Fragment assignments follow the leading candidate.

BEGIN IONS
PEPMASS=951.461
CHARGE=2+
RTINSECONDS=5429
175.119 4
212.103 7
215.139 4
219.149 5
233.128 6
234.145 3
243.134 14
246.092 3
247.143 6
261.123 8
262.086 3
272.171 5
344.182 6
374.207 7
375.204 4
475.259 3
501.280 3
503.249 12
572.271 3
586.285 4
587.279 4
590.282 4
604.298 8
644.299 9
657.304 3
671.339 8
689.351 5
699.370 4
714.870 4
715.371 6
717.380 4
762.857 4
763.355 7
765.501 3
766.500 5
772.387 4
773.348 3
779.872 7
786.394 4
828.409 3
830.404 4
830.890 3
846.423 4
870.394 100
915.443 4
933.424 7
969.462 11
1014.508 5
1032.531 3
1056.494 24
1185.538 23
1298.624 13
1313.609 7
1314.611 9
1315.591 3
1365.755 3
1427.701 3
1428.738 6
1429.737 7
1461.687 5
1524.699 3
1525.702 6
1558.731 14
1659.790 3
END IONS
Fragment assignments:
y1 +R	175.12
y3 +AE	375.20
y5 +PD	587.28
y6 +G	644.30
y7 +E	773.35
y8 +P	870.39
y9 +V	969.46
y10 +S	1056.49
y11 +E	1185.54
y12 +L	1298.62
y13 +Y	1461.69
y14 +P	1558.73
y14++	779.87
y15 +T	1659.79
y15++	830.40
b2 +IE	243.13
b3 +T	344.18
b5 +PY	604.30
b6 +L	717.38
b7 +E	846.42
b9 +SV	1032.53
b5-H2O	586.29
b6-H2O	699.37
b7-H2O	828.41
b8-H2O	915.44
b9-H2O	1014.51
a2	215.14
int. PY-CO	233.13
int. PY	261.12
int. PYL	374.21
int. TPYL	475.26
int. PYLE	503.25
int. PYLES	590.28
int. PYLESV	689.35
Candidate sequences: {"IETPYLESVPEGPDAER": 0.99}
Modified residues: none | Chemical formula: C83H128N20O31 | Share of listed intensity explained: 70% | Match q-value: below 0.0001 | Order taken from the database: I1-E2, P13-D14, A15-E16

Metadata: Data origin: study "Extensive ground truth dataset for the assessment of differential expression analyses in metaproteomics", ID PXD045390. The sample was digested using trypsin. Run on Orbitrap Exploris 480, fragmented with HCD.